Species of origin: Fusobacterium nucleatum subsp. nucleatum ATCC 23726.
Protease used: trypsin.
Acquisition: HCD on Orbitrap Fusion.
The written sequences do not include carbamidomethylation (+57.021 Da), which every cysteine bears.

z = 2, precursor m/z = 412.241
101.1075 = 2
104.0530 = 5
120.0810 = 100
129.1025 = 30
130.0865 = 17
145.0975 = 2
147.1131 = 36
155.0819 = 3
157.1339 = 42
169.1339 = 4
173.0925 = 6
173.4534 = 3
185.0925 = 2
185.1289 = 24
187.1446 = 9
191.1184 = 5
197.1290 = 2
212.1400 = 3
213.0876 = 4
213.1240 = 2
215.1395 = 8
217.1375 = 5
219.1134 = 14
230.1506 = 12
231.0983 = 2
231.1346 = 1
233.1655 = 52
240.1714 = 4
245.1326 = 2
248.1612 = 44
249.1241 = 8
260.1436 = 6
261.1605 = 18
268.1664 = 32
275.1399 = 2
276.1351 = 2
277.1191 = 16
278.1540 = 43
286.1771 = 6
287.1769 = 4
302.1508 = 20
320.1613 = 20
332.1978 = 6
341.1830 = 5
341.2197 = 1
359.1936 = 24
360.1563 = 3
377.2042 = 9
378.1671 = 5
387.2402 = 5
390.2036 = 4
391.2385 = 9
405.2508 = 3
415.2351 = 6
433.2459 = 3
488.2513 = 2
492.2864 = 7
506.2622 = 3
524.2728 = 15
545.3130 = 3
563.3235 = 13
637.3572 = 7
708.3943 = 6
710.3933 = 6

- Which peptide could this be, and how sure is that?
  LFATIMK [99%]

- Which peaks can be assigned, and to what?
  * 147.1131 = y1
* 278.1540 = y2
* 391.2385 = y3
* 492.2864 = y4
* 563.3235 = y5
* 710.3933 = y6
* 261.1605 = b2
* 332.1978 = b3
* 433.2459 = b4
* 129.1025 = y1-H2O
* 130.0865 = y1-NH3
* 260.1436 = y2-H2O
* 545.3130 = y5-H2O
* 415.2351 = b4-H2O
* 233.1655 = a2
* 405.2508 = a4
* 145.0975 = internal AT-CO
* 155.0819 = internal AT-H2O
* 173.0925 = internal AT
* 187.1446 = internal TI-CO
* 191.1184 = internal FA-CO
* 197.1290 = internal TI-H2O
* 215.1395 = internal TI
* 217.1375 = internal IM-CO
* 219.1134 = internal FA
* 245.1326 = internal IM
* 268.1664 = internal ATI-H2O
* 286.1771 = internal ATI
* 302.1508 = internal FAT-H2O
* 320.1613 = internal FAT
* 101.1075 = imm K
* 104.0530 = imm M
* 120.0810 = imm F

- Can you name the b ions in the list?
  b2, b3 and b4.

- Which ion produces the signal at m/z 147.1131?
  mz=147.1131; ion=y1; description=the last residue (K), charge 1+

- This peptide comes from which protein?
  Aminotransferase (HMPREF0397_0747, D5RC12), residues 306 to 312.